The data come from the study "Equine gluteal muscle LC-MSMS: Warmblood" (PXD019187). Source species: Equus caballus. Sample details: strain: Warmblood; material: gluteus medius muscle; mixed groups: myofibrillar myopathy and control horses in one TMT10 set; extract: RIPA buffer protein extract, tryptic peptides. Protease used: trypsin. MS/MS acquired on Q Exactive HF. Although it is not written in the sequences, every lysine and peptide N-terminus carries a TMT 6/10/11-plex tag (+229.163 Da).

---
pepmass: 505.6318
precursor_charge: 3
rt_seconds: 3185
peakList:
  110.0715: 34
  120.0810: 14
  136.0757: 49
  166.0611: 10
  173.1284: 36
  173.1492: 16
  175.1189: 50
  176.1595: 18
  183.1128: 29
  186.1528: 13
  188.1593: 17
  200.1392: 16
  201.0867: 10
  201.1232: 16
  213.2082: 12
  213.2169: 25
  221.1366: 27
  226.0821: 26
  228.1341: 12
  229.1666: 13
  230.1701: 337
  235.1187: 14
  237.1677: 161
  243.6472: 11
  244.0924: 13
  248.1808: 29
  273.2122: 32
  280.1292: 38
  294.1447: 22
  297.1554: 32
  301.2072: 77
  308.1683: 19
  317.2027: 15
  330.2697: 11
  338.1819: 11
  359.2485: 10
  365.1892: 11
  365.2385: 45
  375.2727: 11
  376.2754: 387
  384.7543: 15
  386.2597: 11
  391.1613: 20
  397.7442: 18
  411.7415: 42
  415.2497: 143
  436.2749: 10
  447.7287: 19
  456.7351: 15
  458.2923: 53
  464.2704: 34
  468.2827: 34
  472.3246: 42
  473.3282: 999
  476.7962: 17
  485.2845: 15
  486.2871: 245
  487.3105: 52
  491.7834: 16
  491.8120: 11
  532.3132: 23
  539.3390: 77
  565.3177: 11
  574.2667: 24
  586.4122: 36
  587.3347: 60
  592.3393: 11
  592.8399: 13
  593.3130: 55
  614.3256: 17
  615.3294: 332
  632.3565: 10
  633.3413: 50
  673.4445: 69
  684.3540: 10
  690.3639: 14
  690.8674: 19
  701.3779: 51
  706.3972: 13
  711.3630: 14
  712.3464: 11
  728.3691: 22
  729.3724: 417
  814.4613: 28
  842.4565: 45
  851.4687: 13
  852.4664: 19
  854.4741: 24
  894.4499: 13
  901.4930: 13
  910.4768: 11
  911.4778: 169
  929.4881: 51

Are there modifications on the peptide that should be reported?
None.

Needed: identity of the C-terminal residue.
Lysine (K)

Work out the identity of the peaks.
{"376.28": "y1", "473.33": "y2", "237.17": "y2²⁺", "586.41": "y3", "673.44": "y4", "301.21": "b1", "415.25": "b2", "486.29": "b3", "615.33": "b4", "729.37": "b5", "842.46": "b6", "929.49": "b7", "359.25": "y1-NH3", "711.36": "b5-H2O", "712.35": "b5-NH3", "911.48": "b7-H2O", "273.21": "a1", "458.29": "a3", "587.33": "a4", "701.38": "a5", "814.46": "a6", "901.49": "a7", "173.13": "internal IS-CO", "183.11": "internal IS-H2O", "200.14": "internal NI-CO", "201.09": "internal AE", "201.12": "internal IS", "226.08": "internal EN-H2O", "228.13": "internal NI", "244.09": "internal EN", "230.17": "whole tag"}

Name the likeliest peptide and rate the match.
ANAENISIPK
Confidence in the match: 0.99

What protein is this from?
Nebulin (NEB, F6U1P4), residues 4653 to 4662.